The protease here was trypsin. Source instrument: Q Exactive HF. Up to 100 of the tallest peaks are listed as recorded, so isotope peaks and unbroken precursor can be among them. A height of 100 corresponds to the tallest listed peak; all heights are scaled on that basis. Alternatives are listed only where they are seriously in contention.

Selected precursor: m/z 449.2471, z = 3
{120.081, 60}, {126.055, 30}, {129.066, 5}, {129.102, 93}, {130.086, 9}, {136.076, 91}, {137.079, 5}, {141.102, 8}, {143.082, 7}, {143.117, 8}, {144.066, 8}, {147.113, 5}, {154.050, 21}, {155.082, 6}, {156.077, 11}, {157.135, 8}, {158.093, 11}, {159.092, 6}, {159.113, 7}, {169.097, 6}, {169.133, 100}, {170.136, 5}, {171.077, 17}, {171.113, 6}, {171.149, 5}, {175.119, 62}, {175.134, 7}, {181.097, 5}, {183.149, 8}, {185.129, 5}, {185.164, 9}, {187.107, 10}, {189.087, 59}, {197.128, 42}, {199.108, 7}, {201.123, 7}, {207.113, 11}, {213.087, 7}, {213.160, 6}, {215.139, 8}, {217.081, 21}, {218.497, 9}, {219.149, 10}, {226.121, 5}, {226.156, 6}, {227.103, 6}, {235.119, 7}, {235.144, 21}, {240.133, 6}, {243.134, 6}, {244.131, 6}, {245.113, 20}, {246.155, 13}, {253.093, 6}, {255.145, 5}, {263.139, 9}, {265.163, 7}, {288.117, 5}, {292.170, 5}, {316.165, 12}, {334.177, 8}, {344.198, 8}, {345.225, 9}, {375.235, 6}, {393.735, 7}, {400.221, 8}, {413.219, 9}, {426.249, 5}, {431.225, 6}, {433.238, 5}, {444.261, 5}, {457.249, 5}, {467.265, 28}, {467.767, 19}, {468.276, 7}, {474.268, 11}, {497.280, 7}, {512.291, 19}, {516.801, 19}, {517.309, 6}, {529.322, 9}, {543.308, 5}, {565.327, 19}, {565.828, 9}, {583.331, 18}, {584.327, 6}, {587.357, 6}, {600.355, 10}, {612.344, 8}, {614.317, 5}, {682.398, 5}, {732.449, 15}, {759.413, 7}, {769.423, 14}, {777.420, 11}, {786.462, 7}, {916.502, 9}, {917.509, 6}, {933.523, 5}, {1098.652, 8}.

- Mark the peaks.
  - y1, 175.12
- y4, 529.32
- y4 2+, 265.16
- y5, 600.36
- y7, 786.46
- y7 2+, 393.74
- y8, 933.52
- y8 2+, 467.27
- y9 2+, 516.80
- y10 2+, 565.33
- b2, 217.08
- y1-NH3, 158.09
- y4-NH3, 512.29
- y5-NH3, 583.33
- y5-NH3 2+, 292.17
- y6-NH3, 682.40
- y7-NH3, 769.42
- y8-NH3, 916.50
- a2, 189.09
- internal VFS-H2O, 316.17
- internal VFS, 334.18
- internal PVF, 344.20
- internal APTR, 426.25
- internal PVFS, 431.23
- Imm-F, 120.08
- y8 2+ M+1, 467.77
- y10 2+ M+1, 565.83
- y8-NH3 M+1, 917.51

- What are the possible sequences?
  SEPVFSVAPTRR - 99%

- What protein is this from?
  Transcription factor BYE1 (IFM53868_00623, A0ABQ1A223, Aspergillus udagawae), residues 441 to 452 (not unique: other genes encoding it, 5).

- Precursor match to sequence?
  Calculated m/z 449.2456 implies an error of +3.3 ppm.

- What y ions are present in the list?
  y1, y4, y5, y7, y8, y9 and y10.